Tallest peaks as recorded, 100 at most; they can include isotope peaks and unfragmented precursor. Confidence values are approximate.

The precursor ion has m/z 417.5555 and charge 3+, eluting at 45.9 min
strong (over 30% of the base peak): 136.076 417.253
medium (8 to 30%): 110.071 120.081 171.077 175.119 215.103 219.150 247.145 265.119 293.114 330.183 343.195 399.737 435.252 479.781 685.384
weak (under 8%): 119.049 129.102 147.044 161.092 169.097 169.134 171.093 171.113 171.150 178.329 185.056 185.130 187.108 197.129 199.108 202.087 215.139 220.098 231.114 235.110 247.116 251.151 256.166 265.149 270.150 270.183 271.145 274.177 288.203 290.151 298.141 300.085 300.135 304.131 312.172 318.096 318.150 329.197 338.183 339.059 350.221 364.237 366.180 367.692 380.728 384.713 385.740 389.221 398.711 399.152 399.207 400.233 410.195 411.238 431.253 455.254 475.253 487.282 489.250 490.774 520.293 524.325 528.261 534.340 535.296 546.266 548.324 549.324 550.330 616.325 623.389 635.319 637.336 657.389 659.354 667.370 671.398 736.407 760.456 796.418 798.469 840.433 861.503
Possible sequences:
* YEPTHVIHLAA [98%]
Theoretical neutral mass: 1249.6455 Da
Precursor error: -0.7 ppm
Share of listed intensity explained: 29%
Backbone bonds with an ion: 8 of 10
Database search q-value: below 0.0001
Precursor neutral mass: 1249.645 Da
Peptide ends: one end was not made by the enzyme
Annotation: 161.092: y2 | 274.177: y3 | 411.238: y4 | 524.325: y5 | 623.389: y6 | 760.456: y7 | 380.728: y7++ | 861.503: y8 | 431.253: y8++ | 479.781: y9++ | 293.114: b2 | 840.433: b7 | 489.250: b8++ | 256.166: y3-H2O | 535.296: y10-H2O++ | 265.119: a2 | 338.183: int(THV) | 350.221: int(HVI) | 364.237: int(IHL) | 487.282: int(HVIH) | 548.324: int(PTHVI) | 685.384: int(PTHVIH) | 110.071: imm(H) | 136.076: imm(Y) | 549.324: int(PTHVI) isotope

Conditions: The study's record names Yarrowia lipolytica and Rhodotorula toruloides. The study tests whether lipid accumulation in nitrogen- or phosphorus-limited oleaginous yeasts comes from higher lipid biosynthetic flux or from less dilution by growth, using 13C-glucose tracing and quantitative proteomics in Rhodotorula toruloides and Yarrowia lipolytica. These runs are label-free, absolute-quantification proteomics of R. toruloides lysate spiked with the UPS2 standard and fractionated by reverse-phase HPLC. The sample: strain: IFO0880; material: cells; method: label-free data-dependent acquisition, Orbitrap Fusion Lumos. The digestion used trypsin. Peptides were fragmented with HCD.